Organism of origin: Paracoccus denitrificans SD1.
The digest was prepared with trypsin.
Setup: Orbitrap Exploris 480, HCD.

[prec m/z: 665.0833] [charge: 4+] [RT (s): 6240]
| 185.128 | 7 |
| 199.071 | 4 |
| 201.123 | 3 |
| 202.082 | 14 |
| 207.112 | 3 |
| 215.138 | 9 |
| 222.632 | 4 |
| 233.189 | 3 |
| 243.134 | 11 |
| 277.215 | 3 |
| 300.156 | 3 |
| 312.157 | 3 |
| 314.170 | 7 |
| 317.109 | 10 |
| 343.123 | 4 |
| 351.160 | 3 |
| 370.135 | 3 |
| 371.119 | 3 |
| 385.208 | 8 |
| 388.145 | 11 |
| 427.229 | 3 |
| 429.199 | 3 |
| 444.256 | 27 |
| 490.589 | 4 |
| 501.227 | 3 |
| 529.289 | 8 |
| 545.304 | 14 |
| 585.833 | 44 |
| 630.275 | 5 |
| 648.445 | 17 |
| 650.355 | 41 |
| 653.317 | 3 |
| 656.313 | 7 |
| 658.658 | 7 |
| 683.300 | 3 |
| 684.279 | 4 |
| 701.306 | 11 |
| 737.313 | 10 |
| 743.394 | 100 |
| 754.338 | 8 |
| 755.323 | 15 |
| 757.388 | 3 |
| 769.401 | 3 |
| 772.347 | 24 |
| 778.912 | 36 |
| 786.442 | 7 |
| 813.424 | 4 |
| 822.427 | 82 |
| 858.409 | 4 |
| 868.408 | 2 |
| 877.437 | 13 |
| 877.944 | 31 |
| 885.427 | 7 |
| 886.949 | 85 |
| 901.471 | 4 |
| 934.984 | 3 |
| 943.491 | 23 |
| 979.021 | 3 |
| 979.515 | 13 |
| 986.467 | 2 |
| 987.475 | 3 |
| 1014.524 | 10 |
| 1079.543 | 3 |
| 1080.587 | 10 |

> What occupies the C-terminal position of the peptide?
R (arginine).

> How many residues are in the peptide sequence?
Residues: 24.

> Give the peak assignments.
- y4, 444.256
- y4^2, 222.632
- y5 +T, 545.304
- y7 +QI, 786.442
- y8 +D, 901.471
- y9^2 +R, 529.289
- y10^2 +I, 585.833
- y11^2 +E, 650.355
- y12^2 +W, 743.394
- y13^2 +A, 778.912
- y14^2 +S, 822.427
- y15^2 +E, 886.949
- y16^2 +I, 943.491
- y17^2 +A, 979.021
- y18^2 +A, 1014.524
- y20^3 +LE, 757.388
- b2 +SN, 202.082
- b3 +D, 317.109
- b4 +A, 388.145
- b5 +L, 501.227
- b6 +E, 630.275
- b7 +A, 701.306
- b8 +A, 772.347
- b9 +I, 885.427
- y4-17, 427.229
- y7-17^2, 385.208
- y14-18^2, 813.424
- y15-18^2, 877.944
- y16-17^2, 934.984
- b4-18, 370.135
- b4-17, 371.119
- b7-18, 683.300
- b7-17, 684.279
- b8-18, 754.338
- b8-17, 755.323
- b9-17, 868.408
- int(AL), 185.128
- int(IT), 215.138
- int(LE), 243.134
- int(DAL), 300.156
- int(ALE), 314.170
- int(DALE), 429.199

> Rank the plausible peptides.
SNDALEAAIESAWEIRDQITPATR (99%)

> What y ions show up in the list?
y4, y5, y7, y8, y9, y10, y11, y12, y13, y14, y15, y16, y17, y18 and y20.